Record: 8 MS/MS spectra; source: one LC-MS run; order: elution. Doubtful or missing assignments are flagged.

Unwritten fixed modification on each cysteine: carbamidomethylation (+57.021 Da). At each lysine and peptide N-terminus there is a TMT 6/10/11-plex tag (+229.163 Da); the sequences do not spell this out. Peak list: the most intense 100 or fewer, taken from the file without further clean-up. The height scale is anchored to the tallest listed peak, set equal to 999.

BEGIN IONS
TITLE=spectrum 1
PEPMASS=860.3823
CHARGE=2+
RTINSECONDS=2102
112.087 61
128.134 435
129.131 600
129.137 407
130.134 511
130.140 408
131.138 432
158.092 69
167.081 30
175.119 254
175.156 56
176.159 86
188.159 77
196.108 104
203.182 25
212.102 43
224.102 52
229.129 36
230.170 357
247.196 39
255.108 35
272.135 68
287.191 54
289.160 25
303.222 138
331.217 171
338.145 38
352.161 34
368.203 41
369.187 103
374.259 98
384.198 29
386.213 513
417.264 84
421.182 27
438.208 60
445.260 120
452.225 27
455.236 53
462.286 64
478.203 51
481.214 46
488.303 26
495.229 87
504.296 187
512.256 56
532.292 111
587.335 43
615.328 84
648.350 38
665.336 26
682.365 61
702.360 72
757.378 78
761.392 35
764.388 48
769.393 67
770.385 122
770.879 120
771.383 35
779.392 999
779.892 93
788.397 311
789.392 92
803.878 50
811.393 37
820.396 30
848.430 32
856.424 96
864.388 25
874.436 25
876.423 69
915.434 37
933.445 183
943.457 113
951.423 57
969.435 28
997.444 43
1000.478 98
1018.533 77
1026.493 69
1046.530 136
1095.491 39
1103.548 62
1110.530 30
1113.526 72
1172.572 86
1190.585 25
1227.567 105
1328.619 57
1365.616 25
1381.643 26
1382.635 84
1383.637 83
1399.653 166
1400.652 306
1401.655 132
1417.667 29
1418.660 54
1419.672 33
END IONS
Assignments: {"175.119": "y1 +R", "289.160": "y2 +N", "386.213": "y3 +P", "331.217": "b1 +T", "445.260": "b2 +N", "532.292": "b3 +S", "997.444": "b8", "1110.530": "b9 +L", "158.092": "y1-NH3", "272.135": "y2-NH3", "368.203": "y3-H2O", "369.187": "y3-NH3", "455.236": "y4-H3PO4", "512.256": "y5-H3PO4", "682.365": "y7-H3PO4", "769.393": "y8-H3PO4", "856.424": "y9-H3PO4", "943.457": "y10-H3PO4", "615.328": "b4-CH4SO", "702.360": "b5-CH4SO", "789.392": "b6-CH4SO", "876.423": "b7-CH4SO", "933.445": "b8-CH4SO", "1046.530": "b9-CH4SO", "1103.548": "b10-CH4SO", "303.222": "a1", "417.264": "a2", "504.296": "a3", "811.393": "p-H3PO4^2+", "112.087": "imm R-NH3", "230.170": "intact tag", "128.134": "reporter ion", "129.131": "reporter ion", "129.137": "reporter ion", "130.134": "reporter ion", "130.140": "reporter ion", "131.138": "reporter ion"}
Possible peptides: {"TNSM(+15.99)SSSGLGS(+79.97)PNR": "99%"}
Modifications: oxidation on M4 and phosphorylation on S11
Chemical formula: C61[13C]4H112N20[15N]O29PS
Explained intensity: 56%
Measured neutral mass: 1718.750 Da

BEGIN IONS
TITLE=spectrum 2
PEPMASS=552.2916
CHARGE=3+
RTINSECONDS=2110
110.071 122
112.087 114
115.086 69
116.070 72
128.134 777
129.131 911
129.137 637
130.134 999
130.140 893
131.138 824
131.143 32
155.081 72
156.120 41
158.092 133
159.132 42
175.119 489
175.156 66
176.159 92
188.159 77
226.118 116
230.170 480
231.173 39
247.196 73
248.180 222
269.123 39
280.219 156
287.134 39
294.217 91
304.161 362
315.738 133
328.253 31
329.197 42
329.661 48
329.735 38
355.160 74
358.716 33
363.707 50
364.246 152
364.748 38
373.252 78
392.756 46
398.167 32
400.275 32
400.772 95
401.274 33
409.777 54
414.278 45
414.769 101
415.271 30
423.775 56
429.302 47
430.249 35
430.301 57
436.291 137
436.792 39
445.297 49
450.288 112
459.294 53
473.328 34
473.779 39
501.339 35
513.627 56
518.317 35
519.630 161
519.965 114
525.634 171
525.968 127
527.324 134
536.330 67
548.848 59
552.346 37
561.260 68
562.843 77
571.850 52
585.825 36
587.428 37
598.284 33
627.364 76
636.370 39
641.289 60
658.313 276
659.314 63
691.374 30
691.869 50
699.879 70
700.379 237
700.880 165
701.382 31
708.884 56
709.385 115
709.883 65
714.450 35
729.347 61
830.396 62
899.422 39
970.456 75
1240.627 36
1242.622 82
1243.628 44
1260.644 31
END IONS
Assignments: {"175.119": "y1 +R", "304.161": "y2 +E", "561.260": "y5 +GAE", "658.313": "y6 +P", "329.661": "y6^2+", "729.347": "y7 +A", "830.396": "y8 +T", "587.428": "b1 +K", "294.217": "b1^2+", "329.735": "b2^2+ +A", "158.092": "y1-NH3", "287.134": "y2-NH3", "641.289": "y6-NH3", "899.422": "y9-H3PO4", "970.456": "y10-H3PO4", "364.246": "b3-H3PO4^2+", "414.769": "b4-H3PO4^2+", "450.288": "b5-H3PO4^2+", "527.324": "b7-H3PO4^2+", "562.843": "b8-H3PO4^2+", "627.364": "b9-H3PO4^2+", "519.630": "p-H3PO4^3+", "226.118": "APG internal", "355.160": "PGAE internal", "112.087": "imm R-NH3", "230.170": "intact tag", "128.134": "reporter ion", "129.131": "reporter ion", "129.137": "reporter ion", "130.134": "reporter ion", "130.140": "reporter ion", "131.138": "reporter ion", "131.143": "reporter ion", "231.173": "intact tag M+1", "364.748": "b3-H3PO4^2+ M+1", "415.271": "b4-H3PO4^2+ M+1", "519.965": "p-H3PO4^3+ M+1", "659.314": "y6 M+1"}
Possible peptides: {"KAS(+79.97)TAPGAEER": "95%"}
Modifications: phosphorylation on S3
Chemical formula: C61[13C]8H118N17[15N]2O25P
Explained intensity: 68%
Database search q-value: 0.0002
Measured neutral mass: 1653.853 Da

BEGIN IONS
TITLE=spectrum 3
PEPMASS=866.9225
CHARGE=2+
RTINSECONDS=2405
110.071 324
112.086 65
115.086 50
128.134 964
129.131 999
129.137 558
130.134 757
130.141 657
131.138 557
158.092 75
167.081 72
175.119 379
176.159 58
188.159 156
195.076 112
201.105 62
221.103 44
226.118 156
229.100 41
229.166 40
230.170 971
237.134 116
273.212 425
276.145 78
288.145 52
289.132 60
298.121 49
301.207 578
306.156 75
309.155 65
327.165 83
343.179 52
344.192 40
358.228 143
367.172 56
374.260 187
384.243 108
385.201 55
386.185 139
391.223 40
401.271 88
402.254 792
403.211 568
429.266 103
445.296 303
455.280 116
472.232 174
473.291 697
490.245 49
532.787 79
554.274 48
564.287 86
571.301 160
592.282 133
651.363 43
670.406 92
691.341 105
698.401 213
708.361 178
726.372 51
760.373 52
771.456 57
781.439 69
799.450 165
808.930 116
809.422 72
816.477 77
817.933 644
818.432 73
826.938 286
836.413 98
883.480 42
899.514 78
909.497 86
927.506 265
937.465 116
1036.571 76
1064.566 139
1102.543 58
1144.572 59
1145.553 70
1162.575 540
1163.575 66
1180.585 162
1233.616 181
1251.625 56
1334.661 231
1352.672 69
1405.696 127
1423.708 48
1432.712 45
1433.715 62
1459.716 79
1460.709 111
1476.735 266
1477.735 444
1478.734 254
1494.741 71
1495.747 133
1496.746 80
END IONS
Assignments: {"175.119": "y1 +R", "306.156": "y2 +M", "403.211": "y3 +P", "301.207": "b1 +A", "402.254": "b2 +T", "473.291": "b3 +A", "698.401": "b5 +PQ", "799.450": "b6 +T", "927.506": "b7 +Q", "1064.566": "b8 +H", "532.787": "b8^2+", "158.092": "y1-NH3", "289.132": "y2-NH3", "385.201": "y3-H2O", "386.185": "y3-NH3", "472.232": "y4-H3PO4", "571.301": "y5-H3PO4", "708.361": "y6-H3PO4", "836.413": "y7-H3PO4", "937.465": "y8-H3PO4", "1162.575": "y10-H3PO4", "1233.616": "y11-H3PO4", "1334.661": "y12-H3PO4", "384.243": "b2-H2O", "455.280": "b3-H2O", "781.439": "b6-H2O", "909.497": "b7-H2O", "273.212": "a1", "374.260": "a2", "445.296": "a3", "670.406": "a5", "771.456": "a6", "899.514": "a7", "1036.571": "a8", "817.933": "p-H3PO4^2+", "201.105": "PM-CO internal", "226.118": "PQ internal", "229.100": "PM internal", "237.134": "HV internal", "309.155": "PQT-H2O internal", "327.165": "PQT internal", "367.172": "TQH internal", "592.282": "PQTQH internal", "110.071": "imm H", "112.086": "imm R-NH3", "230.170": "intact tag", "128.134": "reporter ion", "129.131": "reporter ion", "129.137": "reporter ion", "130.134": "reporter ion", "130.141": "reporter ion", "131.138": "reporter ion", "818.432": "p-H3PO4^2+ M+1", "1163.575": "y10-H3PO4 M+1"}
Possible peptides: {"ATAPQTQHVS(+79.97)PMR": "99%"}
Modifications: phosphorylation on S10
Chemical formula: C67[13C]4H119N21[15N]O24PS
Explained intensity: 77%
Measured neutral mass: 1731.830 Da

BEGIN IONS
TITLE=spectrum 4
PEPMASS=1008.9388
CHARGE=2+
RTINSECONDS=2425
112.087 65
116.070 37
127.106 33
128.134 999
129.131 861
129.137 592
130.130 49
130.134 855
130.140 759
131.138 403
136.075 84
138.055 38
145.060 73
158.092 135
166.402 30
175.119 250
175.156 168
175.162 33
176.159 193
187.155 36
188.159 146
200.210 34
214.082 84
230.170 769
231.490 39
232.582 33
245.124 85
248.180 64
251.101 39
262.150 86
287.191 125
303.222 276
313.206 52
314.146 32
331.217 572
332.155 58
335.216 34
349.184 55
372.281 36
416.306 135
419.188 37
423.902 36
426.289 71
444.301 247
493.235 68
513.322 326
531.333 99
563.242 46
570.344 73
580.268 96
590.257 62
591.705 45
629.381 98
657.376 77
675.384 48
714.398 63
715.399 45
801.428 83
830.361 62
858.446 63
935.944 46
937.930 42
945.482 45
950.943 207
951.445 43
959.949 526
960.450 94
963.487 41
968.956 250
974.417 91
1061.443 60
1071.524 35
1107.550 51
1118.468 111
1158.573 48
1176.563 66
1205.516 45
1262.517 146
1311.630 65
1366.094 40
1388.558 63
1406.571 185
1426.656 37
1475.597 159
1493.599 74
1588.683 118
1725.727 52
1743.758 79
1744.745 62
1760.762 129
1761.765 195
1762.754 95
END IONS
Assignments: {"175.119": "y1 +R", "262.150": "y2 +S", "349.184": "y3 +S", "493.235": "y5 +GS", "580.268": "y6 +S", "830.361": "y8 +SY", "974.417": "y10 +GS", "1061.443": "y11 +S", "1118.468": "y12 +G", "1262.517": "y14 +GS", "331.217": "b1 +T", "444.301": "b2 +L", "531.333": "b3 +S", "158.092": "y1-NH3", "245.124": "y2-NH3", "332.155": "y3-NH3", "419.188": "y4-NH3", "563.242": "y6-NH3", "1388.558": "y16-H3PO4", "1475.597": "y17-H3PO4", "1588.683": "y18-H3PO4", "426.289": "b2-H2O", "513.322": "b3-H2O", "570.344": "b4-H2O", "657.376": "b5-H3PO4", "714.398": "b6-H3PO4", "801.428": "b7-H3PO4", "858.446": "b8-H3PO4", "945.482": "b9-H3PO4", "1176.563": "b12-H3PO4", "1426.656": "b14-H3PO4", "303.222": "a1", "416.306": "a2", "959.949": "p-H3PO4^2+", "145.060": "SG internal", "251.101": "SY internal", "112.087": "imm R-NH3", "136.075": "imm Y", "230.170": "intact tag", "128.134": "reporter ion", "129.131": "reporter ion", "129.137": "reporter ion", "130.130": "reporter ion", "130.134": "reporter ion", "130.140": "reporter ion", "131.138": "reporter ion", "715.399": "b6-H3PO4 M+1", "960.450": "p-H3PO4^2+ M+1"}
Possible peptides: {"TLSGS(+79.97)GSGSGSSYSGSSSR": "45%", "TLS(+79.97)GSGSGSGSSYSGSSSR": "35%", "TLSGSGS(+79.97)GSGSSYSGSSSR": "15%"}
Measured neutral mass: 2015.863 Da

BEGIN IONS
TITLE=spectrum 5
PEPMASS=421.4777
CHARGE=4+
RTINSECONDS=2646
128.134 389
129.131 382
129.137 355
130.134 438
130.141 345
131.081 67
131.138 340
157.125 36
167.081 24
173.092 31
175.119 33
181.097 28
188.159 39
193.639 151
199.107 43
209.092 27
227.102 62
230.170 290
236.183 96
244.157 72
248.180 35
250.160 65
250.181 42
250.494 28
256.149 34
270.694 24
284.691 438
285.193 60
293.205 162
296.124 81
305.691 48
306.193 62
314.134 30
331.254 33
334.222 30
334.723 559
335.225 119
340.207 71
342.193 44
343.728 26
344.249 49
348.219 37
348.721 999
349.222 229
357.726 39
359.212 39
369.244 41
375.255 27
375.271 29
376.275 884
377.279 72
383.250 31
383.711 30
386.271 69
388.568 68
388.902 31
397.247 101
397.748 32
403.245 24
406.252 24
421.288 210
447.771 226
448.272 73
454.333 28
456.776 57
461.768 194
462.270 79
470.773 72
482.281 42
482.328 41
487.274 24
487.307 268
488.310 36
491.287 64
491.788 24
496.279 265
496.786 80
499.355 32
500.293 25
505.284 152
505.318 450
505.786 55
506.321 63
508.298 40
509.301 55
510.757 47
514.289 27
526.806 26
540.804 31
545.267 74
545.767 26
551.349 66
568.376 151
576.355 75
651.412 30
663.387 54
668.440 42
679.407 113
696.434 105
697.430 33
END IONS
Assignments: {"376.275": "y1 +K", "505.318": "y2 +E", "576.355": "y3 +A", "663.387": "y4 +S", "386.271": "b1 +R", "193.639": "b1^2+", "499.355": "b2 +L", "250.181": "b2^2+", "510.757": "b6^2+", "487.307": "y2-H2O", "244.157": "y2-H2O^2+", "482.328": "b2-NH3", "568.376": "b3-H3PO4", "284.691": "b3-H3PO4^2+", "696.434": "b4-H3PO4", "348.721": "b4-H3PO4^2+", "397.247": "b5-H3PO4^2+", "461.768": "b6-H3PO4^2+", "505.284": "b7-H3PO4^2+", "545.267": "b7-H2O^2+", "540.804": "b8-H3PO4^2+", "199.107": "PE-CO internal", "209.092": "PE-H2O internal", "227.102": "PE internal", "296.124": "PES-H2O internal", "314.134": "PES internal", "230.170": "intact tag", "128.134": "reporter ion", "129.131": "reporter ion", "129.137": "reporter ion", "130.134": "reporter ion", "130.141": "reporter ion", "131.138": "reporter ion", "285.193": "b3-H3PO4^2+ M+1", "349.222": "b4-H3PO4^2+ M+1", "377.279": "y1 M+1", "397.748": "b5-H3PO4^2+ M+1", "462.270": "b6-H3PO4^2+ M+1", "488.310": "y2-H2O M+1", "505.786": "b7-H3PO4^2+ M+1", "506.321": "y2 M+1", "545.767": "b7-H2O^2+ M+1", "697.430": "b4-H3PO4 M+1"}
Possible peptides: {"RLS(+79.97)QPESAEK": "99%"}
Modifications: phosphorylation on S3
Chemical formula: C63[13C]8H122N17[15N]2O25P
Explained intensity: 68%
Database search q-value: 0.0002
Measured neutral mass: 1681.882 Da

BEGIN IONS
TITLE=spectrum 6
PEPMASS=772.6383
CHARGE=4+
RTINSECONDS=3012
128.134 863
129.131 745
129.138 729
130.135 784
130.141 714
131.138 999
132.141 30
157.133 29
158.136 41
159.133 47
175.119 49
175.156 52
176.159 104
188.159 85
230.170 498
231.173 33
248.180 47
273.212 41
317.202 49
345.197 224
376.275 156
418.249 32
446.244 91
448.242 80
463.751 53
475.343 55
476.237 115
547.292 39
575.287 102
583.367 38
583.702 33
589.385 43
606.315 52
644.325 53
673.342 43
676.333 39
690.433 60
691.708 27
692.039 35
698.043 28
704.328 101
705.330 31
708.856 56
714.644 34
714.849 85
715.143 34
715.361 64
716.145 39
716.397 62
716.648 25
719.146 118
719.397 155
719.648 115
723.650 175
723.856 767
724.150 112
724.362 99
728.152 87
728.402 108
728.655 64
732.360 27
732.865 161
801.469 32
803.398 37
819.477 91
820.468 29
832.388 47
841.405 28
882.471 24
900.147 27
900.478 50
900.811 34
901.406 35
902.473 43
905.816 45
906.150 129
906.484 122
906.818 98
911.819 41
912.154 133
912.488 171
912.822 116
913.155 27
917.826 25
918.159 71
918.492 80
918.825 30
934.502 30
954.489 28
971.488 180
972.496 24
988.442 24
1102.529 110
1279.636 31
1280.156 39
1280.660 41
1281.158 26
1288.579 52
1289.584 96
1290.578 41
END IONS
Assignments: {"376.275": "y1 +K", "475.343": "y2 +V", "589.385": "y3 +N", "690.433": "y4 +T", "819.477": "y5 +E", "934.502": "y6 +D", "583.367": "y9^3+ +VKK", "317.202": "b1 +S", "446.244": "b2 +E", "575.287": "b3 +E", "704.328": "b4 +E", "832.388": "b5 +Q", "801.469": "y5-H2O", "901.406": "b6-H3PO4", "988.442": "b7-H3PO4", "418.249": "a2", "547.292": "a3", "676.333": "a4", "230.170": "intact tag", "128.134": "reporter ion", "129.131": "reporter ion", "129.138": "reporter ion", "130.135": "reporter ion", "130.141": "reporter ion", "131.138": "reporter ion", "132.141": "reporter ion M+1", "231.173": "intact tag M+1", "583.702": "y9^3+ M+1", "705.330": "b4 M+1"}
Possible peptides: {"SEEEQS(+79.97)SS(+79.97)SVKKDETNVK": "30%", "SEEEQS(+79.97)SSS(+79.97)VKKDETNVK": "25%", "SEEEQSSS(+79.97)S(+79.97)VKKDETNVK": "15%", "SEEEQSS(+79.97)S(+79.97)SVKKDETNVK": "10%"}
Measured neutral mass: 3086.524 Da

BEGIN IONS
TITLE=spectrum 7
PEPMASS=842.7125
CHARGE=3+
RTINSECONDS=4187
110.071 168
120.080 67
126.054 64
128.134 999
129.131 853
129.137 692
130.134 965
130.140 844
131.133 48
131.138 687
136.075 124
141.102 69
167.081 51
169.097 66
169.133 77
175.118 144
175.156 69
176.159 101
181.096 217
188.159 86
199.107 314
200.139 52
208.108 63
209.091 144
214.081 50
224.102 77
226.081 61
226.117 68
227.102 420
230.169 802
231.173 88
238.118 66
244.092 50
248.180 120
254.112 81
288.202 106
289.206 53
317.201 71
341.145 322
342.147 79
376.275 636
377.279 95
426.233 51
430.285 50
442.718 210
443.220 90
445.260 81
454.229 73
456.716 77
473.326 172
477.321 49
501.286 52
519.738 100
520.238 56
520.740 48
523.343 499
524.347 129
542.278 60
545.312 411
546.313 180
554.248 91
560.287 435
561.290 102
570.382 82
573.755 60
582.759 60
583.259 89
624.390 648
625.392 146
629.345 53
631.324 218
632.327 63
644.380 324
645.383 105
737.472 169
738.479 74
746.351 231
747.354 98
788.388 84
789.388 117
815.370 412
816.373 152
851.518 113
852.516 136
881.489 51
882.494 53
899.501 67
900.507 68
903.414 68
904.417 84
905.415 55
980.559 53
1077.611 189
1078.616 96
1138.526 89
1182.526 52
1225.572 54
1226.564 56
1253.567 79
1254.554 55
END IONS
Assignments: {"376.275": "y1 +K", "523.343": "y2 +F", "624.390": "y3 +T", "737.472": "y4 +L", "851.518": "y5 +N", "980.559": "y6 +E", "1077.611": "y7 +P", "317.201": "b1 +S", "445.260": "b2 +Q", "560.287": "b3 +D", "631.324": "b4 +A", "746.351": "b5 +D", "542.278": "b3-H2O", "815.370": "b6-H3PO4", "226.117": "GAP internal", "341.145": "PEN internal", "454.229": "PENL internal", "120.080": "imm F", "230.169": "intact tag", "128.134": "reporter ion", "129.131": "reporter ion", "129.137": "reporter ion", "130.134": "reporter ion", "130.140": "reporter ion", "131.133": "reporter ion", "131.138": "reporter ion", "231.173": "intact tag M+1", "342.147": "PEN internal M+1", "377.279": "y1 M+1", "524.347": "y2 M+1", "561.290": "b3 M+1", "625.392": "y3 M+1", "632.327": "b4 M+1", "738.479": "y4 M+1", "747.354": "b5 M+1", "816.373": "b6-H3PO4 M+1", "1078.616": "y7 M+1"}
Possible peptides: {"SQDADS(+79.97)PGS(+79.97)SGAPENLTFK": "50%", "SQDADS(+79.97)PGSS(+79.97)GAPENLTFK": "45%"}
Measured neutral mass: 2525.116 Da

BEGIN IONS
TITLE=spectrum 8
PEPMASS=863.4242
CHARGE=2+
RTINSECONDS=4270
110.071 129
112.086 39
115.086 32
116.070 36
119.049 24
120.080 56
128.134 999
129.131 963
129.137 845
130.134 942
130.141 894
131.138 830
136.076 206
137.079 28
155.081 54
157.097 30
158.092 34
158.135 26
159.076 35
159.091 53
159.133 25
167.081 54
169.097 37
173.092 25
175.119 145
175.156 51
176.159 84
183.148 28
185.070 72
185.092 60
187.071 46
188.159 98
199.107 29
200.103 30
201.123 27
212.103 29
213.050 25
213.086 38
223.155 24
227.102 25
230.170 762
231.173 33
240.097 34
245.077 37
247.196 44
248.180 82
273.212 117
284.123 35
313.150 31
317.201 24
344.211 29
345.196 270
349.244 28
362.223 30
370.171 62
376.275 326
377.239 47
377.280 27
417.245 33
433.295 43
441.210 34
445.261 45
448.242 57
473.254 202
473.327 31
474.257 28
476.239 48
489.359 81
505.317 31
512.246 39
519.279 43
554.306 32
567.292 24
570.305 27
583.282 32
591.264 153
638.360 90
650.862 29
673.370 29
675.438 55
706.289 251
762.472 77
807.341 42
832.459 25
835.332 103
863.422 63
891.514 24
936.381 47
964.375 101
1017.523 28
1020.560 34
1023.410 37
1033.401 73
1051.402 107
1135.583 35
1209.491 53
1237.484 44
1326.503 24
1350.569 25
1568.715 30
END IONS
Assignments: {"376.275": "y1 +K", "489.359": "y2 +I", "675.438": "y3 +W", "762.472": "y4 +S", "891.514": "y5 +E", "1020.560": "y6 +E", "1135.583": "y7 +D", "345.196": "b1 +D", "476.239": "b2 +M", "591.264": "b3 +D", "706.289": "b4 +D", "835.332": "b5 +E", "964.375": "b6 +E", "1051.402": "b7 +S", "1237.484": "b8 +W", "1350.569": "b9 +I", "1033.401": "b7-H2O", "317.201": "a1", "448.242": "a2", "807.341": "a5", "936.381": "a6", "1023.410": "a7", "1209.491": "a8", "863.422": "p^2+", "159.091": "imm W", "230.170": "intact tag", "128.134": "reporter ion", "129.131": "reporter ion", "129.137": "reporter ion", "130.134": "reporter ion", "130.141": "reporter ion", "131.138": "reporter ion", "231.173": "intact tag M+1", "377.280": "y1 M+1"}
Possible peptides: {"DMDDEESWIK": "99%"}
Modifications: only the fixed ones
Chemical formula: C69[13C]8H118N14[15N]2O26S
Explained intensity: 73%
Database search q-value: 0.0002
Measured neutral mass: 1724.834 Da

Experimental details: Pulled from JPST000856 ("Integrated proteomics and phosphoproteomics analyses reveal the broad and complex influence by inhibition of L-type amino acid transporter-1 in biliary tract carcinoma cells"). Species: Homo sapiens. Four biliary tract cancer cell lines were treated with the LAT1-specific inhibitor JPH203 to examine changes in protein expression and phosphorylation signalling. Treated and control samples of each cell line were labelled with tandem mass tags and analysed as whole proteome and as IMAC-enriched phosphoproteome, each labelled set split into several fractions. The sample: strain: KKU-213; material: biliary tract cancer cells; extract: IMAC phosphopeptide enrichment. Protease for the digest: trypsin. The mass spectrometer used for acquisition was Q Exactive.